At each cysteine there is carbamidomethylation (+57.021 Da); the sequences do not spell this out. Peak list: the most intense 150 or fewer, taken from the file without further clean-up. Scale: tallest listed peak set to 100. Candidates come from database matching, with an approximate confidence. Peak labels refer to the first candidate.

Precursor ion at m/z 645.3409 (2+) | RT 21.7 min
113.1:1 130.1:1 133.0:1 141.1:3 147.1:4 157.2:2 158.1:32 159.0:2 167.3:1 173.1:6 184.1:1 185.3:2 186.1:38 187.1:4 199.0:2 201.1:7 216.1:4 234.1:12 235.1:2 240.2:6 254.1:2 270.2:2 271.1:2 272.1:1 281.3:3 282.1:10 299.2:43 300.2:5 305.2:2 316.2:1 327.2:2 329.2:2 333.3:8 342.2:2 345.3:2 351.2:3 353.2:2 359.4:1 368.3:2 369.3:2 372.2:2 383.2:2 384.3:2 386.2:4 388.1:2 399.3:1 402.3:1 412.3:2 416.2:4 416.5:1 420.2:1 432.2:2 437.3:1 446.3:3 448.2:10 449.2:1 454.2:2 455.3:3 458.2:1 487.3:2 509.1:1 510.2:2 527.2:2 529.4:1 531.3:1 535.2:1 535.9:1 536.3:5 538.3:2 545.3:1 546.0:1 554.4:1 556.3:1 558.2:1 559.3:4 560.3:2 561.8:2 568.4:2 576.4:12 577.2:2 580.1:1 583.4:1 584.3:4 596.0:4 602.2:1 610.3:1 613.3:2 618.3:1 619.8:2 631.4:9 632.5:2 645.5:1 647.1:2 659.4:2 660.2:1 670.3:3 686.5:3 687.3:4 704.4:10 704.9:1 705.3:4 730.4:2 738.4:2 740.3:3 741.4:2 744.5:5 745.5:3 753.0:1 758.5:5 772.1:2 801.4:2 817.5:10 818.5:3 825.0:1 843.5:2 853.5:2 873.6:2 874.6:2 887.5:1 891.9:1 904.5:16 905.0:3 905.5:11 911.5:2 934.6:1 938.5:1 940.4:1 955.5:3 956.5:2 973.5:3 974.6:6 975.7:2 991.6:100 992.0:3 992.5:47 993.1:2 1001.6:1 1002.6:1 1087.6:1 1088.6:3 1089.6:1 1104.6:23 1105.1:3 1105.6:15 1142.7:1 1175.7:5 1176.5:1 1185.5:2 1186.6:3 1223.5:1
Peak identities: 147.1 y1, 234.1 y2, 333.3 y3, 448.2 y4, 576.4 y5, 704.4 y6, 817.5 y7, 904.5 y8, 991.6 y9, 1104.6 y10, 1175.7 y11, 186.1 b2, 299.2 b3, 386.2 b4, 559.3 y5-NH3, 687.3 y6-NH3, 973.5 y9-H2O, 974.6 y9-NH3, 281.3 b3-H2O, 282.1 b3-NH3, 455.3 b5-H2O, 158.1 a2, 271.1 a3, 449.2 y4 M+1, 560.3 y5-NH3 M+1, 577.2 y5 M+1, 818.5 y7 M+1, 975.7 y9-NH3 M+1, 1176.5 y11 M+1
Candidate: NAISSLQQDVSK
Match probability: 0.99
PTMs: none
Calculated monoisotopic mass: 1288.6623 Da
Mass error: +3.8 ppm
Explained intensity: 53%
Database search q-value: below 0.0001
Organism: Nitrosopumilus maritimus

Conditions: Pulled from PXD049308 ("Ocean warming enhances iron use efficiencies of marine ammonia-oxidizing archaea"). Species: Nitrosopumilus maritimus SCM1. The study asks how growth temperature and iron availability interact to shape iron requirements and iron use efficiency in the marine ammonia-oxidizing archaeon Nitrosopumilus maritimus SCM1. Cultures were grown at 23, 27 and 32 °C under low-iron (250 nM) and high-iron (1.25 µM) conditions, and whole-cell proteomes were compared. The protease here was trypsin. Source instrument: Orbitrap Fusion. Fragment m/z values are accurate only to about 0.5.